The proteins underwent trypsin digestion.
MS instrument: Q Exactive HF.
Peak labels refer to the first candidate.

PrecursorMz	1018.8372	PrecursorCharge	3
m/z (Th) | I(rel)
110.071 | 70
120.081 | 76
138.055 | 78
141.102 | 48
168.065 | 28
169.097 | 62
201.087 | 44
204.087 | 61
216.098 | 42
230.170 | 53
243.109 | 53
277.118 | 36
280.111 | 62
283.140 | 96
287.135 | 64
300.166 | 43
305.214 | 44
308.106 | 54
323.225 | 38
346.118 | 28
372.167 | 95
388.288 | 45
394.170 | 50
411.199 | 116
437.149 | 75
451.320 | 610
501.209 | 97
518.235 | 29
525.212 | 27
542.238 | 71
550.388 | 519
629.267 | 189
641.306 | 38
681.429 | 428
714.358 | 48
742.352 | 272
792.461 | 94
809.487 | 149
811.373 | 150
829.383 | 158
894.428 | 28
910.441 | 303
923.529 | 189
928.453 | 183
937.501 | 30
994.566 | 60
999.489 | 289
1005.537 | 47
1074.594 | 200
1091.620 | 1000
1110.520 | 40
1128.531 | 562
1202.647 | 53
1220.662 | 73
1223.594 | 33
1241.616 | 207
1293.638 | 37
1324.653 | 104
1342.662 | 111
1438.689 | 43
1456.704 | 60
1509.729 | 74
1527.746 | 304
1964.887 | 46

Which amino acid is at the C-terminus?
It is lysine (K).

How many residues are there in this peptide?
24 amino acid residues.

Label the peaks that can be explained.
451.320 [y1]; 550.388 [y2]; 681.429 [y3]; 809.487 [y4]; 923.529 [y5]; 994.566 [y6]; 1091.620 [y7]; 1220.662 [y8]; 372.167 [b3]; 501.209 [b4]; 629.267 [b5]; 742.352 [b6]; 829.383 [b7]; 928.453 [b8]; 999.489 [b9]; 1128.531 [b10]; 1241.616 [b11]; 1342.662 [b12]; 1456.704 [b13]; 1527.746 [b14]; 792.461 [y4-NH3]; 1074.594 [y7-NH3]; 1202.647 [y8-H2O]; 811.373 [b7-H2O]; 910.441 [b8-H2O]; 1110.520 [b10-H2O]; 1223.594 [b11-H2O]; 1324.653 [b12-H2O]; 1438.689 [b13-H2O]; 1509.729 [b14-H2O]; 714.358 [a6]; 141.102 [PA-CO internal]; 169.097 [PA internal]; 201.087 [AE internal]; 216.098 [TN internal]; 243.109 [NQ internal]; 277.118 [FE internal]; 280.111 [C(cam)F-CO internal]; 283.140 [PAN internal]; 287.135 [TNA internal]; 308.106 [C(cam)F internal]; 346.118 [NAC(cam) internal]; 411.199 [PANQ internal]; 437.149 [C(cam)FE internal]; 542.238 [PANQM internal]; 641.306 [PANQMV internal]; 110.071 [H immonium]; 120.081 [F immonium]; 305.214 [tag ion]

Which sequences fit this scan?
AYHEQLSVAEITNAC(cam)FEPANQMVK(tmtpro) (0.99)